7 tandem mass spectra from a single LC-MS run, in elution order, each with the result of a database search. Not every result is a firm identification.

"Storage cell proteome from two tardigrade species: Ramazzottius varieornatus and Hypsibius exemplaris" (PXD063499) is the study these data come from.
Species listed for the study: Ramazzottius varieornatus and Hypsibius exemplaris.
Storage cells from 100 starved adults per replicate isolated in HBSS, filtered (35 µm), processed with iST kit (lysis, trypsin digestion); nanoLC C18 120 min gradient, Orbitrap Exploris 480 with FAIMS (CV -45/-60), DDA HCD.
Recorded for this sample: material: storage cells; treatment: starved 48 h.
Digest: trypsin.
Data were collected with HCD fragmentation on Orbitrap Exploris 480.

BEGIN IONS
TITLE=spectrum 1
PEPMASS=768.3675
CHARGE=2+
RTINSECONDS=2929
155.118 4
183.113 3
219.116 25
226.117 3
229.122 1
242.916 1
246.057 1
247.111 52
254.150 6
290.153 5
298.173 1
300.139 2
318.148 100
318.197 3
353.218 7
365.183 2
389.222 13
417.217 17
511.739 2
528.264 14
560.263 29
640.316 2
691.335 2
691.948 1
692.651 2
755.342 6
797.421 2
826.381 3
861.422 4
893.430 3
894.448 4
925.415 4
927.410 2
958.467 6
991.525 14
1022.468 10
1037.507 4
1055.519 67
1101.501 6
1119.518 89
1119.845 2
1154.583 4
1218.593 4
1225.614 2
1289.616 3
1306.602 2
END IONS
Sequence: M[Oxidation]VAVPPGMQIDAM[Dioxidation]K (20%); else M[Oxidation]VAVPPGM[Dioxidation]QIDAMK (15%)
Positional isomers that this scan does not fully resolve.
Peak labels, assuming the first: b2-CH4SO+ 183.113, a2+ 219.116, b2+ 247.111, b3-CH4SO+ 254.150, a3+ 290.153, b3-H2O+ 300.139, b3+ 318.148, b4-CH4SO+ 353.218, a4+ 389.222, b4+ 417.217, y9++ 511.739, y10++ 560.263, y8+ 925.415, y9+ 1022.468, y10-H2O+ 1101.501, y10+ 1119.518, y11+ 1218.593, y12+ 1289.616

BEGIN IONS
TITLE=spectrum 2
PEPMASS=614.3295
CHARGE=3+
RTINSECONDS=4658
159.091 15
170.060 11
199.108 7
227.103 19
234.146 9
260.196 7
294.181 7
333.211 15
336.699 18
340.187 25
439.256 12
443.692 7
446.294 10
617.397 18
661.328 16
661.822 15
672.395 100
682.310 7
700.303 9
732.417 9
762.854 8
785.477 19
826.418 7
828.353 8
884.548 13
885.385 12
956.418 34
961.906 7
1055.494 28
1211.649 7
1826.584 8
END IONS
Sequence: NDFHSVQGAVIPEIVSK as its M+1 isotope (90%)
Protein: Vitellogenin (RvY_01318-1, A0A1D1UN12)
Peak labels: internal PE-CO 199.108, internal PE 227.103, y2+ 234.146, y3+ 333.211, y6++ 336.699, internal IPE 340.187, internal VIPE 439.256, y4+ 446.294, y6+ 672.395, b6+ 700.303, y14++ 732.417, y7+ 785.477, b7+ 828.353, y8+ 884.548, b8+ 885.385, b9+ 956.418, b10+ 1055.494

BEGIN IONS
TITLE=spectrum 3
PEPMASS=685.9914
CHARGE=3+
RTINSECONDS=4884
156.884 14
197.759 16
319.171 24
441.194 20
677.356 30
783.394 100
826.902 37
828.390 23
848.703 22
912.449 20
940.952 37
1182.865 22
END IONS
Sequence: SSGGNSPDVVVRDFGFDSGR as its M+1 isotope (90%)
Protein: Metalloendopeptidase (RvY_04440-1, A0A1D1UYF1)
Peak labels: y3+ 319.171, y12++ 677.356, y14++ 783.394, y15++ 826.902, y17++ 912.449, y18++ 940.952

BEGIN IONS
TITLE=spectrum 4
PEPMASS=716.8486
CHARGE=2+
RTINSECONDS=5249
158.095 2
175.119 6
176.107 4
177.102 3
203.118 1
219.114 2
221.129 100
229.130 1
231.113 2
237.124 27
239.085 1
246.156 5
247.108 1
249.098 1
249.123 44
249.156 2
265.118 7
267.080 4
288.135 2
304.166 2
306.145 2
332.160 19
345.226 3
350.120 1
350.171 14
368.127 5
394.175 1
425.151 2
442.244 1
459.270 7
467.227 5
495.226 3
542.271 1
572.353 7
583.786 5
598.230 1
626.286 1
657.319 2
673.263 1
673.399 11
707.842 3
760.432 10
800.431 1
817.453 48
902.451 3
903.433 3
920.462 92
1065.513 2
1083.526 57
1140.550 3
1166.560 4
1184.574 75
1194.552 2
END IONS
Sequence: TFTYCGSTLNVAR (99%)
Peak labels: y1-NH3+ 158.095, y1+ 175.119, a2+ 221.129, y2-NH3+ 229.130, b2-H2O+ 231.113, internal TY-CO 237.124, internal YC-CO 239.085, y2+ 246.156, internal TY-H2O 247.108, b2+ 249.123, internal TY 265.118, internal YC 267.080, b3-H2O+ 332.160, y3+ 345.226, internal TYC-H2O 350.120, b3+ 350.171, internal TYC 368.127, internal TYCG 425.151, y4-NH3+ 442.244, y4+ 459.270, b4-H2O+ 495.226, y10++ 542.271, y5+ 572.353, y11-H2O++ 583.786, b5-H2O+ 598.230, y12-H2O++ 657.319, b6+ 673.263, y6+ 673.399, precursor-H2O++ 707.842, y7+ 760.432, y8-NH3+ 800.431, y8+ 817.453, y9-H2O+ 902.451, y9-NH3+ 903.433, y9+ 920.462, y10-H2O+ 1065.513, y10+ 1083.526, y11-H2O+ 1166.560, y11+ 1184.574

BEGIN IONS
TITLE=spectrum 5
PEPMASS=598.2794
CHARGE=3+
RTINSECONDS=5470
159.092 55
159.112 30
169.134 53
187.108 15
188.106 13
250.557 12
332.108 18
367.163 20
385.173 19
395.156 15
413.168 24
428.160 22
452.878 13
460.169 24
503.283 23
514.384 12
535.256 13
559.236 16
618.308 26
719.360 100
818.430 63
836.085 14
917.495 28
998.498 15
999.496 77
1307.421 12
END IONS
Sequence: EDSVN[Deamidated]GWSVVTDNEIK (90%)
Protein: P-type domain-containing protein (RvY_18278-1, A0A1D1W6V6)
Peak labels: imm(W) 159.092, internal SV-CO 159.112, internal SV 187.108, b3+ 332.108, b4-H2O+ 413.168, internal TDNE 460.169, y4+ 503.283, y5+ 618.308, y6+ 719.360, y7+ 818.430, y8+ 917.495

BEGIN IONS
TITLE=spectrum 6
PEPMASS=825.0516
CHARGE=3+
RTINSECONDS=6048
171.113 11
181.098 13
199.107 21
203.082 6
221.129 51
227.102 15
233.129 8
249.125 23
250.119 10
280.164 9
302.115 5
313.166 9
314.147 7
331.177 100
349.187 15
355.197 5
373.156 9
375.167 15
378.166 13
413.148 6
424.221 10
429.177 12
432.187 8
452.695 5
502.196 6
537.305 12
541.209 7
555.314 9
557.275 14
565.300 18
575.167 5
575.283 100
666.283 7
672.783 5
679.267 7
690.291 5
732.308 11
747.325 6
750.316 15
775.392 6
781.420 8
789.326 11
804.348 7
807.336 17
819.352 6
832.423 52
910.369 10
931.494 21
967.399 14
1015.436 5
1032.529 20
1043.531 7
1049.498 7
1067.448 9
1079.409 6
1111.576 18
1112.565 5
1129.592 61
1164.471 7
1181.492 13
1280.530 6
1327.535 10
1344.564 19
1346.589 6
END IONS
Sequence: TFEGPM[Oxidation]AGPYNYPTVGSIPEW[Oxidation]K (70%)
Peak labels: internal PT-CO 171.113, internal PT-H2O 181.098, internal PT 199.107, a2+ 221.129, internal PE 227.102, b2+ 249.125, internal GPM[Oxidation] 302.115, y2-H2O+ 331.177, y2+ 349.187, internal PTVG 355.197, internal GPM[Oxidation]A 373.156, internal PYN 375.167, b3+ 378.166, internal PEW[Oxidation] 429.177, internal GPYN 432.187, internal PTVGSI 555.314, y4-H2O+ 557.275, y10++ 565.300, y4+ 575.283, b6+ 679.267, b7-H2O+ 732.308, b7+ 750.316, y6+ 775.392, b8-H2O+ 789.326, b8+ 807.336, y7+ 832.423, y8+ 931.494, y9+ 1032.529, b10+ 1067.448, y10-H2O+ 1111.576, y10-NH3+ 1112.565, y10+ 1129.592, b11-NH3+ 1164.471, b11+ 1181.492, b12-NH3+ 1327.535, b12+ 1344.564

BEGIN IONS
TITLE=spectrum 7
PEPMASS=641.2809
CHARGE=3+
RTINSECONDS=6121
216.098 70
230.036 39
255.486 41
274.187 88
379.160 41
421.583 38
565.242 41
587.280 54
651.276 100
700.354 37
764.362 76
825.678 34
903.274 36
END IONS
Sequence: SQYWYN[Deamidated]SDILDM[Oxidation]DVR (85%)
Protein: Vitellogenin (RvY_01073-1, A0A1D1UL42)
Peak labels: b2+ 216.098, y2+ 274.187, b3+ 379.160, b4+ 565.242, y5-CH4SO+ 587.280, y5+ 651.276, y6+ 764.362